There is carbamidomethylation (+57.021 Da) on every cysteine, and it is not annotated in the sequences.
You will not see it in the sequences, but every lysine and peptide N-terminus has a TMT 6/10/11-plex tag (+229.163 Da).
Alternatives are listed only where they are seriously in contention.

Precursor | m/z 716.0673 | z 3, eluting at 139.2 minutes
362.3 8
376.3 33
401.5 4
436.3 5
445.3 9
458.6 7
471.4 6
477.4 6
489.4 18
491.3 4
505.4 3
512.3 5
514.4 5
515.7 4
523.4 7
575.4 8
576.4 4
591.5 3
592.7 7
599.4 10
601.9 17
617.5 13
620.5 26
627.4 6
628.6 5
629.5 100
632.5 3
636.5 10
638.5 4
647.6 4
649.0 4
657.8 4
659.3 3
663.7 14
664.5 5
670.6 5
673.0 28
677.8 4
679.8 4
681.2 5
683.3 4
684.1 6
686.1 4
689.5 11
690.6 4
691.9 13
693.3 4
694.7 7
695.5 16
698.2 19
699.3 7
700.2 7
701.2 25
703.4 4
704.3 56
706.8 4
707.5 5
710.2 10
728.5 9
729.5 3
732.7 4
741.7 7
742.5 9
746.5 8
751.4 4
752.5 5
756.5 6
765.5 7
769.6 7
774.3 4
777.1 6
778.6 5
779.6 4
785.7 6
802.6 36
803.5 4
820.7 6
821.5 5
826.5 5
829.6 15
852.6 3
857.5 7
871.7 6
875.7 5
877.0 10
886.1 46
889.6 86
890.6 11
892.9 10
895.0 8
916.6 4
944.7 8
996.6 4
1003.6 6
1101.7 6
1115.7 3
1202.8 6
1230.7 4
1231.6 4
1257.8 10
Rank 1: no reliable match
Measured neutral mass: 2145.180 Da

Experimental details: The biological material was derived from Homo sapiens. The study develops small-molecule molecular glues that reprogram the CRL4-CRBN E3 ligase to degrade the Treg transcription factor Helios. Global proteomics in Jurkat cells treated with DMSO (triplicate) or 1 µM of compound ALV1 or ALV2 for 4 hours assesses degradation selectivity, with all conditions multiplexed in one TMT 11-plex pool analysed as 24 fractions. Recorded for this sample: run type: fraction series; strain: Jurkat; material: cells; health: T-cell acute lymphoblastic leukemia cell line; time: 4 hours; tmt channels: vehicle (DMSO) x3, ALV1 1 µM, ALV2 1 µM; fraction: 12. enzyme=trypsin. Spectra from Orbitrap Fusion Lumos, fragmentation method CID. Expect fragment mass errors of up to 0.5 m/z.